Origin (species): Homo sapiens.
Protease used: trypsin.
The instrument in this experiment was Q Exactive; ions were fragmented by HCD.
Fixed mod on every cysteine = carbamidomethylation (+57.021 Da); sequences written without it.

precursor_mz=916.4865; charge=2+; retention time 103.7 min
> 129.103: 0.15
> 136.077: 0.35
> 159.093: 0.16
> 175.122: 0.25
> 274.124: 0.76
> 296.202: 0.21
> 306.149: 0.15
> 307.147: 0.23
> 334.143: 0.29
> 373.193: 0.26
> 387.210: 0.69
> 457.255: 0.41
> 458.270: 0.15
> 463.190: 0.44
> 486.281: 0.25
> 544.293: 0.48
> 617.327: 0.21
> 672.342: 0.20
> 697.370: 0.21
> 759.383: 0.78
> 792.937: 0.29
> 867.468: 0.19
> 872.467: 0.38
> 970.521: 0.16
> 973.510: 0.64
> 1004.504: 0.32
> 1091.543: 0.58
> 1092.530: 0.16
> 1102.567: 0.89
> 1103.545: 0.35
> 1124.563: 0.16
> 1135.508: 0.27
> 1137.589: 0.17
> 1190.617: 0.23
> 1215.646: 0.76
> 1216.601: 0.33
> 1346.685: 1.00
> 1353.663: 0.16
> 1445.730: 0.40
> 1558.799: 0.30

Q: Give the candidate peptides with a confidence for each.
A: ICLVMLETLSQSPQGR
How sure: secure, 99%
Could also be: none found

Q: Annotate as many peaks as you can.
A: 175.122 y(1); 274.124 b(2); 373.193 int(CLV); 387.210 b(3); 457.255 y(4); 486.281 b(4); 544.293 y(5); 617.327 b(5); 672.342 y(6); 759.383 y(7); 872.467 y(8); 973.510 y(9); 1102.567 y(10); 1215.646 y(11); 1346.685 y(12); 1445.730 y(13)